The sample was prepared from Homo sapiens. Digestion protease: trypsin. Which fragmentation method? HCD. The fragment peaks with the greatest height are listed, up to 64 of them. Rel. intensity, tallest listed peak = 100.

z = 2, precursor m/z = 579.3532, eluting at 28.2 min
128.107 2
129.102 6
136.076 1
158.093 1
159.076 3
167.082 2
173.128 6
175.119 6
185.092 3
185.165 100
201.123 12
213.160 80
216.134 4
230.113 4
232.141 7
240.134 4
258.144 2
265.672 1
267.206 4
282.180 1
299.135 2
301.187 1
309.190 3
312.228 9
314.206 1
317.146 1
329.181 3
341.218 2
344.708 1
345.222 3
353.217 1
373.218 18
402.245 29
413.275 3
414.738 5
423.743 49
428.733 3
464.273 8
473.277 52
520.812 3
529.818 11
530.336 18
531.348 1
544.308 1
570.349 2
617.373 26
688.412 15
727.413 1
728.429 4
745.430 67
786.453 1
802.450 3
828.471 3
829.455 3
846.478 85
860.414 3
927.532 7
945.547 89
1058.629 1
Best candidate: VIVTGASKGIGR
Reliability: confident
PTMs: none
Chemical formula: C50H92N16O15
Calculated monoisotopic mass: 1156.6928 Da
Intensity explained: 95%
Cleavages seen: 11 of 11
From protein: 11-beta-hydroxysteroid dehydrogenase 1 (HSD11B1, P28845)
Organism: Homo sapiens
Residues whose order the peaks leave open: none
Peak assignments:
ion	m/z
y1-NH3+	158.093
int TG	159.076
int VT-CO	173.128
y1+	175.119
a2+	185.165
int VT	201.123
b2+	213.160
int SK	216.134
int TGA	230.113
y2+	232.141
int VTG-H2O	240.134
int VTG	258.144
y6++	309.190
b3+	312.228
int IVT	314.206
int TGAS	317.146
int VTGA	329.181
y7++	344.708
y3+	345.222
y8++	373.218
y4+	402.245
b4+	413.275
y9-H2O++	414.738
y9++	423.743
y10-H2O++	464.273
y10++	473.277
y11-H2O++	520.812
y11++	529.818
y5+	530.336
parent-H2O++	570.349
y6+	617.373
y7+	688.412
y8-H2O+	727.413
y8+	745.430
y9-H2O+	828.471
y9-NH3+	829.455
y9+	846.478
y10-H2O+	927.532
y10+	945.547
y11+	1058.629